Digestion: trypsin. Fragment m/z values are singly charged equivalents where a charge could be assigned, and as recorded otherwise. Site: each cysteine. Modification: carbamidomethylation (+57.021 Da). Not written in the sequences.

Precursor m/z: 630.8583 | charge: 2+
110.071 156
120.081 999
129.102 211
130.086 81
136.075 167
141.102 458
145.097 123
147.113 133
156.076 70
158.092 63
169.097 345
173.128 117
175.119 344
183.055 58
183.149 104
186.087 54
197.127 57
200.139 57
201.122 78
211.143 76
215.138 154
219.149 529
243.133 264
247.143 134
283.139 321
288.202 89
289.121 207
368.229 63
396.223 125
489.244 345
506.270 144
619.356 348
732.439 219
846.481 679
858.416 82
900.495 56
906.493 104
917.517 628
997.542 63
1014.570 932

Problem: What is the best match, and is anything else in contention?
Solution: VFPANLLW(+31.99)LR
How sure: high

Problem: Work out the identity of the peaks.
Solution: {"Imm-F": 120.081, "internal-PA-CO": 141.102, "y1-NH3+": 158.092, "internal-PA": 169.097, "y1+": 175.119, "internal-AN": 186.087, "a2+": 219.149, "b2+": 247.143, "internal-PAN": 283.139, "y2+": 288.202, "internal-PANL": 396.223, "y3-NH3+": 489.244, "y3+": 506.270, "y4+": 619.356, "y5+": 732.439, "y6+": 846.481, "y7-NH3+": 900.495, "y7+": 917.517, "y8-NH3+": 997.542, "y8+": 1014.570}